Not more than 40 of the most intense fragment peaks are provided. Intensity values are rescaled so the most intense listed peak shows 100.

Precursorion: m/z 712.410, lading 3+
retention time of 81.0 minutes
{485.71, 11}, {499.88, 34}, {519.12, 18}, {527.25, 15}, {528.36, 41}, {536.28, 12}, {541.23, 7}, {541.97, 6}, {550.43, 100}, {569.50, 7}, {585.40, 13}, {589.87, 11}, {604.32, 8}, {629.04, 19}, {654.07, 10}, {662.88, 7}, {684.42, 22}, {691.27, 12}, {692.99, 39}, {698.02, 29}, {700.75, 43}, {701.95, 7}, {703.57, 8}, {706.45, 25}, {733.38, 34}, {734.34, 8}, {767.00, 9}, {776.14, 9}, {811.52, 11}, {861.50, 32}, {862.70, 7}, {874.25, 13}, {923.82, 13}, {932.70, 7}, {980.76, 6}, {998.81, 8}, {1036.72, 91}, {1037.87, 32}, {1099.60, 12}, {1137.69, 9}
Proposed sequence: [+229.1629]-QFVEQHTPQLLTLVPR
Estimated probability: 0.99
Modifications: a TMT 6/10/11-plex tag on the N-terminus
Chemical formula: C95[13C]4H160N25[15N]O26
Matched intensity: 63%
Bond coverage: 8 of 15
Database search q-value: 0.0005
Organism: Homo sapiens
Precursor neutral mass: 2134.208 Da
Order not shown by the fragments: Q1-V3, P8-Q9, T12-V14, P15-R16
Annotation: y5 = 585.40, y7 +LL = 811.52, y9 +PQ = 1036.72, y9++ = 519.12, y10 +T = 1137.69, y10++ = 569.50, b3 +[+229.1629]-QFV = 604.32, b4 +E = 733.38, b5 +Q = 861.50, b6++ +H = 499.88, b7 +T = 1099.60, b7++ = 550.43, b9++ +PQ = 662.88, b11++ +LL = 776.14, b14++ +TLV = 932.70, y11-H2O++ = 629.04, b8-H2O++ = 589.87, b9-H2O++ = 654.07, b13-H2O++ = 874.25, prec-H2O+++ = 706.45, b4 M+1 = 734.34, y9 M+1 = 1037.87

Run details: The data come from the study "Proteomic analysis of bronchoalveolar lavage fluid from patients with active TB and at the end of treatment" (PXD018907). The sample material stems from Homo sapiens. Exploratory study of the host proteome in bronchoalveolar lavage fluid supernatant from tuberculosis patients, comparing active pretreatment TB cases with clinically cured patients at the end of standard 6-month therapy (one of whom later relapsed). All ten patient samples were multiplexed in a single TMT 10-plex set and fractionated into 10 fractions before LC-MS. Conditions of this sample: material: bronchoalveolar lavage fluid supernatant; mixed groups: active TB pretreatment and end of treatment in one TMT set; extract: albumin and IgG depleted, C18 StageTip fractionated peptides; fraction: fraction 9. Enzyme: trypsin. Spectra were acquired by CID fragmentation; the instrument was Orbitrap Fusion Lumos. Fragments were measured at unit resolution, so match them within 0.5 m/z.